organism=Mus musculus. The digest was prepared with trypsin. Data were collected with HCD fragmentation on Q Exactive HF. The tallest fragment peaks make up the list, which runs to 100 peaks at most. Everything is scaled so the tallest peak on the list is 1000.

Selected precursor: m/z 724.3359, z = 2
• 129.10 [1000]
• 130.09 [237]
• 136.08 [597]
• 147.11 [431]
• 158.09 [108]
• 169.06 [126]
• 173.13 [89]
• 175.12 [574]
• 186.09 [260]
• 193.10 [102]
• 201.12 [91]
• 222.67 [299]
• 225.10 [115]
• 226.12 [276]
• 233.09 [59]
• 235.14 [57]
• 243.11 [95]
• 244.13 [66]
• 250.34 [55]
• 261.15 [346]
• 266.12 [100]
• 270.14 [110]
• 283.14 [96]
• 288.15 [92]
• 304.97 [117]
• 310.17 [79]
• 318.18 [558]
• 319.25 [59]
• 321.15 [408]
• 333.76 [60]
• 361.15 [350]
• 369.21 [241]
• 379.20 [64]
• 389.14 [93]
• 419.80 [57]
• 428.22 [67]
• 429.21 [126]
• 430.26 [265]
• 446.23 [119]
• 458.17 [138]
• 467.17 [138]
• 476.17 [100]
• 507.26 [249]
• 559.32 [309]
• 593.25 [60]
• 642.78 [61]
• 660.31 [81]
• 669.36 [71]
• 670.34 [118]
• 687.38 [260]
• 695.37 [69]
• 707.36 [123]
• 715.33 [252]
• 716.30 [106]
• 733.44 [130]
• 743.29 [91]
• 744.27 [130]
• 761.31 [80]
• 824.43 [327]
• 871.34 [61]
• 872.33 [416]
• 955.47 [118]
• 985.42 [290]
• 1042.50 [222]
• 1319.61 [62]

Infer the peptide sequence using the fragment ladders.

Given a precursor m/z of 724.3359 and a charge of 2+, the neutral mass equals 1446.657 Da.

y ladder from the C-terminus, baseline water + proton = 19.018:
y1 147.11: +128.09 = K
y2 261.15: +114.04 = N
y3 318.18: +57.03 = G
y4 446.23: +128.05 = Q
y5 559.32: +113.09 = L/I
y6 687.38: +128.06 = Q
y7 824.43: +137.05 = H
y8 955.47: +131.04 = M
y9 1042.50: +87.03 = S
y 1319.61: +277.11 = a gap that could be N + Y
Going from the last y ion to the whole peptide (MH+): 128.05 = Q

b ladder as read from the N-terminus, with a proton (1.007) as the base:
b2 186.09: +185.08 = a gap that could be A + N, or G + Q
b3 243.11: +57.02 = G
b 761.31: +518.20 = a gap (residues unknown)

Between the cleavages of b 186.09 and y 1319.61, by the precursor mass: 57.03 = G
Between the cleavages of b 243.11 and y 1042.50, by the precursor mass: 163.06 = Y

This spectrum was matched to QGGYSMHQLQGNK, which has a computed mass of 1446.667 Da. These steps cannot tell L from I.

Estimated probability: 0.99
Assignments:
mz,ion
129.10,y1-H2O
130.09,y1-NH3
136.08,immonium Y
147.11,y1
158.09,a2
169.06,b2-NH3
186.09,b2
225.10,b3-H2O
243.11,b3
244.13,y2-NH3
261.15,y2
266.12,int. HQ
318.18,y3
389.14,b4-NH3
428.22,y4-H2O
429.21,y4-NH3
446.23,y4
476.17,b5-NH3
559.32,y5
660.31,y12^2
670.34,y6-NH3
687.38,y6
715.33,p-H2O^2
743.29,b7-H2O
744.27,b7-NH3
761.31,b7
824.43,y7
871.34,b8-H2O
872.33,b8-NH3
955.47,y8
985.42,b9-NH3
1042.50,y9
1319.61,y12